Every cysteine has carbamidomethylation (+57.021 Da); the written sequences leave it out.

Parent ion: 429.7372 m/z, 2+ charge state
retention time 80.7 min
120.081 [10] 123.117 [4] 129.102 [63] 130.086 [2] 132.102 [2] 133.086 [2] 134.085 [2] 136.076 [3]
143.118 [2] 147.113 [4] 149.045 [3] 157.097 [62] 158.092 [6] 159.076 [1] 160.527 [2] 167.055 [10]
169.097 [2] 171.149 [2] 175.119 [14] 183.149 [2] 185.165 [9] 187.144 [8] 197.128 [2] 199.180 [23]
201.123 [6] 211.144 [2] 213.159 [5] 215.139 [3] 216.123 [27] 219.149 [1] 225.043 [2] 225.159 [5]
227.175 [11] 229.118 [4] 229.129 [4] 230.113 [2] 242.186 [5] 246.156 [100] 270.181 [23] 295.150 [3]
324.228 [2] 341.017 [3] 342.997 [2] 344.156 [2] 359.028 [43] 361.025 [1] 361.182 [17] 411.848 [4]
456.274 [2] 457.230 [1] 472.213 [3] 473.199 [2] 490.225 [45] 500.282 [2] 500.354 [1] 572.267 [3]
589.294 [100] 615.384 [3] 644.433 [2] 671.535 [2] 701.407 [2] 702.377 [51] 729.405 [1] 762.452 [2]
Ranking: {"[Carbamyl]-IIVEADR": 0.70, "[Carbamyl]-IIVEDAR": 0.15}
Two adjacent residues could be the other way round.
Neutral mass: 857.460 Da
Fragment matches under the best match: y1 at 175.119; y3 at 361.182; y4 at 490.225; y5 at 589.294; y5++ at 295.150; y6 at 702.377; b1 at 157.097; b2 at 270.181; y1-NH3 at 158.092; y3-NH3 at 344.156; y4-H2O at 472.213; y4-NH3 at 473.199; y5-NH3 at 572.267; a1 at 129.102; a2 at 242.186; int(IV-CO) at 185.165; int(VE-CO) at 201.123; int(IV) at 213.159; int(VE) at 229.118

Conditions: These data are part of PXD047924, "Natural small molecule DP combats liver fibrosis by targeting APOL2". Species sampled: Homo sapiens. Sample conditions: strain: LX-2; material: hepatic stellate cells (live-cell labeling); comparison: 20 µM DP-PT probe versus 20 µM DP-PT probe plus 100 µM DP. Digest: trypsin. Fragmentation by HCD; spectra measured on Q Exactive.